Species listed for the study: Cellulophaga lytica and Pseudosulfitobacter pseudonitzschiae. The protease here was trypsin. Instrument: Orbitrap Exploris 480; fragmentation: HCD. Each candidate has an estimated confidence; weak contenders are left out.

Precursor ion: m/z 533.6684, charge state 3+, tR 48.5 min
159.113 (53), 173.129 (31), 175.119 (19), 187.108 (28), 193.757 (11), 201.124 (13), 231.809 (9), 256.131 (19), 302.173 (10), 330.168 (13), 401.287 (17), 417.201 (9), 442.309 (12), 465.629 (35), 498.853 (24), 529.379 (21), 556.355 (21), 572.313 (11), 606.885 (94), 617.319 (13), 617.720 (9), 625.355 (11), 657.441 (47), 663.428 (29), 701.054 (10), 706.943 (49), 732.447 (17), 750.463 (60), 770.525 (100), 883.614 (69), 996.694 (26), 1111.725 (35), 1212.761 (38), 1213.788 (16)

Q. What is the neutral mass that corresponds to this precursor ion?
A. That works out to 1597.983 Da: (m/z − 1.00728) × 3.

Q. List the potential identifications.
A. VSSLTDLILQKLLR (prob. 0.99)

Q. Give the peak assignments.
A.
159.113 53 a2
173.129 31 SL-CO internal
175.119 19 y1
187.108 28 b2
193.757 11 ?
201.124 13 SL internal
231.809 9 ?
256.131 19 b3-H2O
302.173 10 SLT internal
330.168 13 LTD internal
401.287 17 y3
417.201 9 SLTD internal
442.309 12 y7++
465.629 35 ?
498.853 24 y8++
529.379 21 y4
556.355 21 y9++
572.313 11 ?
606.885 94 y10++
617.319 13 ?
617.720 9 ?
625.355 11 ?
657.441 47 y5
663.428 29 y11++
701.054 10 ?
706.943 49 y12++
732.447 17 ?
750.463 60 y13++
770.525 100 y6
883.614 69 y7
996.694 26 y8
1111.725 35 y9
1212.761 38 y10
1213.788 16 ?

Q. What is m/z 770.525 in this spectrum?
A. At m/z 770.525 the ion is y6, which denotes the last 6 residues (LQKLLR), charge 1+.

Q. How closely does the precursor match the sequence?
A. theoretical_mz=533.6662; error=+4.2 ppm.